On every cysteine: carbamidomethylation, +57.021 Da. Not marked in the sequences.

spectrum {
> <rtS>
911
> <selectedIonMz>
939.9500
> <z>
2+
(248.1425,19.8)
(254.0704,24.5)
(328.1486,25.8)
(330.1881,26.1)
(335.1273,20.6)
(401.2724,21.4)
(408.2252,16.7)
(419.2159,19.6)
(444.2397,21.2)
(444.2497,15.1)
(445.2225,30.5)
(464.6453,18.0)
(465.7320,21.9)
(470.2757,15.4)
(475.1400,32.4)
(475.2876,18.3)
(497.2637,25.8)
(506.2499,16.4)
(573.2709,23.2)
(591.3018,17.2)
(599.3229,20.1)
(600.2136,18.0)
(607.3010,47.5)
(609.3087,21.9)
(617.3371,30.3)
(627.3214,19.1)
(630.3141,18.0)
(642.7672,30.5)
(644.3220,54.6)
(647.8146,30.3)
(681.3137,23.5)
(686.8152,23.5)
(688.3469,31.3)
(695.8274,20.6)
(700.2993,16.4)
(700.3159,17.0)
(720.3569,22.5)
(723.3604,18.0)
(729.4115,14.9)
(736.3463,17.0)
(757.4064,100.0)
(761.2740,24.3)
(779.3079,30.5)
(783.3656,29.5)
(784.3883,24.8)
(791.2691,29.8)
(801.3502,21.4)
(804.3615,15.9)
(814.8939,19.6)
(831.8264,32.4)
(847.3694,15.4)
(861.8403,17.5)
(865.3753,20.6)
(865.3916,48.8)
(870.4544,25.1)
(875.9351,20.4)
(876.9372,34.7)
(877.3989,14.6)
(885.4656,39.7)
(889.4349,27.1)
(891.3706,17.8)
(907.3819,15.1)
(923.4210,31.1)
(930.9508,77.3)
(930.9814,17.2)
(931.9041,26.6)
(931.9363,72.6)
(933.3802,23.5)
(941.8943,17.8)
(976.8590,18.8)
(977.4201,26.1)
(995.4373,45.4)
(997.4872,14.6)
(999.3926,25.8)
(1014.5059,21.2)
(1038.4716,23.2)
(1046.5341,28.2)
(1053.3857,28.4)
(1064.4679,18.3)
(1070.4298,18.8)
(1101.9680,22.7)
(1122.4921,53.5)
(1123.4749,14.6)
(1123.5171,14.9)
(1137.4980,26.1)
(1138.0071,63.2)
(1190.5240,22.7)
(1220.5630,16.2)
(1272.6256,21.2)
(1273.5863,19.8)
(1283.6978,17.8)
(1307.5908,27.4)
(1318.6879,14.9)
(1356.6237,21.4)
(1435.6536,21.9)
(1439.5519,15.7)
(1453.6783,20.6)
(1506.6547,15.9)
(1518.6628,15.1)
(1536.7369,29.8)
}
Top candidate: KDTVEAIQEEETSSQGK [99%]
Chemical formula: C76H127N21O34
Calculated monoisotopic mass: 1877.8854 Da
Matched intensity: 24%
Bond coverage: 8 of 16
Protein match: Dedicator of cytokinesis protein 11 (Dock11, A2AF47)
Measured neutral mass: 1877.885 Da
Residues the ladder does not order: K1-V4, E5-A6, S13-K17
Peaks accounted for: 328.1486 -> b3-17; 444.2497 -> b4; 506.2499 -> y5; 607.3010 -> y6; 644.3220 -> b6; 729.4115 -> a7; 736.3463 -> y7; 757.4064 -> b7; 847.3694 -> y8-18; 865.3916 -> y8; 885.4656 -> b8; 930.9508 -> precursor-18^2; 997.4872 -> b9-17; 1014.5059 -> b9; 1122.4921 -> y10; 1356.6237 -> b12-17; 1435.6536 -> y13

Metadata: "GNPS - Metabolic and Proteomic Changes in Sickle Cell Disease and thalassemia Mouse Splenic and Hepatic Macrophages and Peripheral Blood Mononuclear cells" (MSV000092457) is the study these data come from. Source species: Mus musculus. Recorded for this sample: material: spleen macrophages; health: beta-thalassemia; genotype: Hbbth3/+ (heterozygous beta1/beta2 globin deletion). Protease used: trypsin. The experiment used timsTOF Pro 2 as its mass spectrometer.